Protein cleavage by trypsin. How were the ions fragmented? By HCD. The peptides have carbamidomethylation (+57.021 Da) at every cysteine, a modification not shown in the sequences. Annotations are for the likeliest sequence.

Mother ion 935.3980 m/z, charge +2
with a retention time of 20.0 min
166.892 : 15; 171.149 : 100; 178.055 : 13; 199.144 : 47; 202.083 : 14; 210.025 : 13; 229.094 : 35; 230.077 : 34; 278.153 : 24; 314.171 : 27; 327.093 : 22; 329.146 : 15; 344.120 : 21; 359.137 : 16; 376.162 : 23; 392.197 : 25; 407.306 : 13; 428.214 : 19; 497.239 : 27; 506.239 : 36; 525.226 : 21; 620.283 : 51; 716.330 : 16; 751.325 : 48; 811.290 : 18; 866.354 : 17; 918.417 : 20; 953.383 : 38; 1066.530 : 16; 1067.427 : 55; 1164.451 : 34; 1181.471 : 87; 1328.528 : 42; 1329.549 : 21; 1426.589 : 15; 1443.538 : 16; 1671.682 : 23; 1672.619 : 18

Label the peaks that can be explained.
171.149: a2
199.144: b2
202.083: internal NS
229.094: internal NN
230.077: internal DN
278.153: y2
314.171: b3
329.146: internal VDN
344.120: internal DNN
376.162: internal NNF
392.197: y3
428.214: b4
506.239: y4
525.226: b5-NH3
620.283: y5
751.325: y6
866.354: y7
953.383: y8
1067.427: y9
1164.451: y10-NH3
1181.471: y10
1328.528: y11

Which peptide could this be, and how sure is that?
VVDNNFNNSDMNNNMK (0.99)

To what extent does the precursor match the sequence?
The m/z calculates to 935.3963, so the error is +1.8 ppm.

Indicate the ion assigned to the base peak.
m/z 171.149 is a2: the first 2 residues (VV), charge 1+, minus CO.

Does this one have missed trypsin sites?
None.

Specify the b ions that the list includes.
b2, b3 and b4.